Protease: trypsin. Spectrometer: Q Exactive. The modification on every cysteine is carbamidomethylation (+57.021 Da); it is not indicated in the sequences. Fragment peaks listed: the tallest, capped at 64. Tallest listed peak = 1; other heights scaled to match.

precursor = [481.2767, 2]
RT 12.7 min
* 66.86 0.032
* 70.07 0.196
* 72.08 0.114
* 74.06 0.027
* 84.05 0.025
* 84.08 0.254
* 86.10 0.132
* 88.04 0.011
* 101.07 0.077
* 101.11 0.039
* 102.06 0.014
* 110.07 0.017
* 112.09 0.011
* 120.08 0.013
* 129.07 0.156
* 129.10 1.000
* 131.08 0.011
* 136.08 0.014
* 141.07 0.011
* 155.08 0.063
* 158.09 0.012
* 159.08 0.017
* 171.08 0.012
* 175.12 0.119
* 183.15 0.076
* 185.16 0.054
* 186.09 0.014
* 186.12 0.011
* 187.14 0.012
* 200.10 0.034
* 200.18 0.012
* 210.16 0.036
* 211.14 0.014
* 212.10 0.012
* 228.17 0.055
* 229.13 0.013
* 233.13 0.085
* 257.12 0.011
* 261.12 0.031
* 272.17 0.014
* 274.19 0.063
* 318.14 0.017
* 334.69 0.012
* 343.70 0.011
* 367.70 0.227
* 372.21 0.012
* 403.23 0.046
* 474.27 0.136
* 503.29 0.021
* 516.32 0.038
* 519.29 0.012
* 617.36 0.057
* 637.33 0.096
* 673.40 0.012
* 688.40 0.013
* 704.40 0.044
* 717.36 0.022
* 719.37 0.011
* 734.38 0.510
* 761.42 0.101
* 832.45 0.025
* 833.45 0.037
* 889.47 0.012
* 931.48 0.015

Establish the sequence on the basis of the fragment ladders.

Neutral precursor mass: 960.539 Da, from m/z 481.2767 at charge 2+.

y fragments, read from the C-terminus, starting with one water and one proton (19.018):
y1 175.12: +156.10 = R
y(n) 474.27: +299.15 = possibly L/I + W (order not shown)
y(n) 637.33: +163.06 = Y
y(n) 734.38: +97.05 = P
y(n) 833.45: +99.07 = V
From the final y ion to the whole peptide (MH+): 128.10 = K

The steps fix KVPY[gap 299.15]R, where a mass stands for residues that they leave open.

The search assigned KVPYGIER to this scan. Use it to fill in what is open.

- GIE: calculated 299.148, observed 299.15
The whole peptide comes to 960.539 Da, against 960.539 measured.

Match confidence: 0.99
Fragment assignments:
| m/z | ion |
|---|---|
| 70.07 | immonium P |
| 72.08 | immonium V |
| 84.05 | immonium E-H2O |
| 84.08 | immonium K-NH3 |
| 86.10 | immonium L/I |
| 101.11 | a1 |
| 102.06 | immonium E |
| 112.09 | immonium R-NH3 |
| 136.08 | immonium Y |
| 158.09 | y1-NH3 |
| 175.12 | y1 |
| 200.18 | a2 |
| 210.16 | b2-H2O |
| 211.14 | b2-NH3 |
| 228.17 | b2 |
| 233.13 | internal PY-CO |
| 261.12 | internal PY |
| 318.14 | internal PYG |
| 367.70 | y6^2+ |
| 474.27 | y4 |
| 637.33 | y5 |
| 717.36 | y6-NH3 |
| 734.38 | y6 |
| 833.45 | y7 |
Probably co-isolated: AGAGSTLEVR (2+), giving b2 129.07, b3 200.10, b4 257.12, y2 274.19, y3 403.23, y4 516.32, y5 617.36, y6 704.40, y7 761.42, y9 889.47